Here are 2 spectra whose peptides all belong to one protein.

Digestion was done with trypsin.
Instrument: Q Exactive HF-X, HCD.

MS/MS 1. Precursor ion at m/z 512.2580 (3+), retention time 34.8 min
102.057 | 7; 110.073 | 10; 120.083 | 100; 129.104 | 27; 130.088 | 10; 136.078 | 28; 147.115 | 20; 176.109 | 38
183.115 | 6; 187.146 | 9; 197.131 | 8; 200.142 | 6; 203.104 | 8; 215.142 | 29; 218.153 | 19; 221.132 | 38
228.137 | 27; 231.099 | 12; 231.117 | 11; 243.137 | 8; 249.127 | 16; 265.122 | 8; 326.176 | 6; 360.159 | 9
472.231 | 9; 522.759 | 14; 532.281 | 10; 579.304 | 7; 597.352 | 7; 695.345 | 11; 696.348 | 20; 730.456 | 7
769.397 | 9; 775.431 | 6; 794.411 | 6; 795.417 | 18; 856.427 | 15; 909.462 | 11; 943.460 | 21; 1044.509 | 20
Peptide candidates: {"FTELTSSGDHIEAK": "99%"}
Peak labels:
147.12,y1
218.15,y2
769.40,y7
856.43,y8
943.46,y9
472.23,y9^2
1044.51,y10
522.76,y10^2
579.30,y11^2
249.13,b2
129.10,y1-H2O
130.09,y1-NH3
200.14,y2-H2O
695.35,y6-NH3
231.12,b2-H2O
360.16,b3-H2O
221.13,a2
187.15,int(LT-CO)
197.13,int(LT-H2O)
203.10,int(TE-CO)
215.14,int(LT)
231.10,int(TE)
243.14,int(EL)
102.06,imm E
110.07,imm H
120.08,imm F

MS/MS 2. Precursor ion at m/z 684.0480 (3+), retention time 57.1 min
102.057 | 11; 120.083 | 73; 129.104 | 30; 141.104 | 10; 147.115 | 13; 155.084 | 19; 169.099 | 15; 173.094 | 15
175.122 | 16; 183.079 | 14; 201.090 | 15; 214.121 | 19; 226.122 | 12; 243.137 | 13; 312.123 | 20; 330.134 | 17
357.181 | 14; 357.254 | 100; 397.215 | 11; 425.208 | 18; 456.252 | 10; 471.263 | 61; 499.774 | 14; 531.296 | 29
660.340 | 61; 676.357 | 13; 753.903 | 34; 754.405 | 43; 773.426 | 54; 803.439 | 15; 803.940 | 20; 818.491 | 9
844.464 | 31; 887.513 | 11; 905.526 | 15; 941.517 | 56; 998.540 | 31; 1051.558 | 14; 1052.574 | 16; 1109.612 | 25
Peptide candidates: {"KLLTQSFSFGPALENLER": "99%"}
Peak labels:
175.12,y1
531.30,y4
660.34,y5
773.43,y6
844.46,y7
941.52,y8
471.26,y8^2
998.54,y9
499.77,y9^2
818.49,b7
905.53,b8
1109.61,b10
887.51,b8-H2O
141.10,int(PA-CO)
155.08,int(GP)
169.10,int(PA)
226.12,int(GPA)
243.14,int(LE)
357.18,int(LEN)
102.06,imm E
120.08,imm F

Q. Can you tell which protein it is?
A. Septation ring formation regulator EzrA (ezrA, A0AAW8RAJ8, Carnobacterium divergens).

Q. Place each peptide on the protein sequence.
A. KLLTQSFSFGPALENLER (156-173), FTELTSSGDHIEAK (185-198).

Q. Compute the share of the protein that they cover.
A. A total of 32 of 571 residues (6%).